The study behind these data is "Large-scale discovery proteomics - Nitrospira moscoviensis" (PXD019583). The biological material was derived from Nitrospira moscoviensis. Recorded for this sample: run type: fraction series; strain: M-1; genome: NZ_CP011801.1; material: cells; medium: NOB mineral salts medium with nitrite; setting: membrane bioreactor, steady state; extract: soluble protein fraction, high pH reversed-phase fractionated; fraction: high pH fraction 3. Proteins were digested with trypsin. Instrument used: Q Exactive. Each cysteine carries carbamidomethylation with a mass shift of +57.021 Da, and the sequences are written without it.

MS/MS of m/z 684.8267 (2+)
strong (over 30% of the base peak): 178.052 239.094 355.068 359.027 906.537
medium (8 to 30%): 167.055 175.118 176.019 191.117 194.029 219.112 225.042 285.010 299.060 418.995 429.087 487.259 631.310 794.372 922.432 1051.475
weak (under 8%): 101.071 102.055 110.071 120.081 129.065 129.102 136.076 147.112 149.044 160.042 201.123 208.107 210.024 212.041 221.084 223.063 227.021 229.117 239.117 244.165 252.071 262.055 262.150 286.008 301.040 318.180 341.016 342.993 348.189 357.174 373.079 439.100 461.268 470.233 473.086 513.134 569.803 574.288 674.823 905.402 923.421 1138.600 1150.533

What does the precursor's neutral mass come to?
1367.639 Da, the result of (m/z minus 1.00728) times 2.

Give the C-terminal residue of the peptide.
It is arginine (R).

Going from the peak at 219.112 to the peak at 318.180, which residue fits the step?
The gap equals 99.068 and corresponds to valine (V), which has a residue mass of 99.068.

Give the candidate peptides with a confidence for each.
AFVEQYGSPQSR
Conf.: confident
Competing matches: none close

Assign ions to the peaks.
101.071 = imm Q | 102.055 = imm E | 120.081 = imm F | 136.076 = imm Y | 175.118 = y1 | 191.117 = a2 | 219.112 = b2 | 262.150 = y2 | 318.180 = b3 | 357.174 = internal-VEQ | 470.233 = y4-NH3 | 487.259 = y4 | 574.288 = y5 | 631.310 = y6 | 794.372 = y7 | 905.402 = y8-NH3 | 922.432 = y8 | 1051.475 = y9 | 1150.533 = y10

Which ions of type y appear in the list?
y1, y2, y4, y5, y6, y7, y8, y9 and y10.

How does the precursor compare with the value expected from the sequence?
Against the calculated m/z of 684.8308, the error is -5.9 ppm.